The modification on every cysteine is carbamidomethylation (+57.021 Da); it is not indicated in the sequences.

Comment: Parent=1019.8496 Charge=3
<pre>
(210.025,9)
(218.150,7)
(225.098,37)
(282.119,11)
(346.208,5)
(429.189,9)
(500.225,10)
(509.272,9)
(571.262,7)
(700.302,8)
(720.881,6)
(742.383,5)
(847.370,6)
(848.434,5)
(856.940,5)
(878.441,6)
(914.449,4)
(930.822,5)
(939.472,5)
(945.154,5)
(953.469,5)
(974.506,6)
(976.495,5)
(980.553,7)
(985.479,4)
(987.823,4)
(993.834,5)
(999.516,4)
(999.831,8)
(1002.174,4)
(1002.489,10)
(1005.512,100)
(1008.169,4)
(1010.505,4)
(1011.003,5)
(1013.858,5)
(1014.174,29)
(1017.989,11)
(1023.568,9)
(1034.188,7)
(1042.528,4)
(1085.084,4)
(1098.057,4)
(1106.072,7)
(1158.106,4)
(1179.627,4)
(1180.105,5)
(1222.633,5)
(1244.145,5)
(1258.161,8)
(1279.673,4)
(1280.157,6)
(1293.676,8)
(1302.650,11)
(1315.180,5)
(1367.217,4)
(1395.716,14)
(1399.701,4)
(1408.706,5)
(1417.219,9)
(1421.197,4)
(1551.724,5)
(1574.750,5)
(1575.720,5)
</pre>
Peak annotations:
225.098 → b(2)
1014.174 → precursor-NH3+++
1302.650 → b(12)
282.119 → b(3)
1017.989 → b(19)++
500.225 → b(5)
509.272 → y(4)
1023.568 → y(8)
1417.219 → y(25)++
429.189 → b(4)
700.302 → b(7)
1106.072 → y(19)++
571.262 → b(6)
218.150 → y(2)
878.441 → y(15)++
847.370 → b(8)
1408.706 → y(25)-NH3++
945.154 → y(25)+++
742.383 → y(12)++
1574.750 → b(15)
346.208 → y(3)
976.495 → y(17)-H2O++
953.469 → b(18)++
1244.145 → y(21)++
1315.180 → y(23)++
1013.858 → precursor-H2O+++
1279.673 → y(22)++
1179.627 → y(20)++
985.479 → y(17)++
Ranked matches:
1) SHGFAAEFKLVDQSGPPHEPK[Carbamyl]FVYQAK	0.80
2) another sequence or form	0.20

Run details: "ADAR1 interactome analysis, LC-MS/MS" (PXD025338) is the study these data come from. Sample from Homo sapiens. The digestion used trypsin. The fragmentation method was HCD, and the measurements were made on Q Exactive.